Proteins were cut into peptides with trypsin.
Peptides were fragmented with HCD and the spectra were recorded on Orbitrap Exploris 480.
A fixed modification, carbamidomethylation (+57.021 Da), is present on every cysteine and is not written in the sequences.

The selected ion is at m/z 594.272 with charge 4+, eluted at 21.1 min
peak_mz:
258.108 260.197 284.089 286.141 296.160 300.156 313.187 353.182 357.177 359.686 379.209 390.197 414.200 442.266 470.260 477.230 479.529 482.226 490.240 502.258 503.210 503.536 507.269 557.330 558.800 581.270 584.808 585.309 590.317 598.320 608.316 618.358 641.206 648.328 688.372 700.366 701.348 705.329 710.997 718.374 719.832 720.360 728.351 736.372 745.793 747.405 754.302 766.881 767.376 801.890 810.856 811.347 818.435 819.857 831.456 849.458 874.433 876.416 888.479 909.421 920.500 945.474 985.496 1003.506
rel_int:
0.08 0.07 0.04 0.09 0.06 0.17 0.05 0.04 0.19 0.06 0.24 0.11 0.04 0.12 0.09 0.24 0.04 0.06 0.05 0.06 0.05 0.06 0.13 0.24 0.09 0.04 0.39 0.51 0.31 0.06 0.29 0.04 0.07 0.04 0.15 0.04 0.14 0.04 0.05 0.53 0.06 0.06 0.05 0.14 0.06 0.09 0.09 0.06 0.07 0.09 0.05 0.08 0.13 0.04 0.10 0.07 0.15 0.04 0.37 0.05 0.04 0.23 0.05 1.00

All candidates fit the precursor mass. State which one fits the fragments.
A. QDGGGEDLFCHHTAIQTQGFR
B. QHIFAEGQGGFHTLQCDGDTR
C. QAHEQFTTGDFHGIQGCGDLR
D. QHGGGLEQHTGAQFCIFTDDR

A, i.e. QDGGGEDLFCHHTAIQTQGFR.

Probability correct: 0.99
Interpreted peaks:
b3-NH3+	284.09
int. AIQ	313.19
y6-H2O++	359.69
y3+	379.21
y4-NH3+	490.24
y4+	507.27
y5+	608.32
y11++	648.33
y19+++	711.00
y12-NH3++	719.83
y12++	728.35
y6+	736.37
b8-H2O+	754.30
y13++	801.89
b15-H2O++	810.86
b15-NH3++	811.35
b15++	819.86
y7-H2O+	831.46
y7+	849.46
y8+	920.50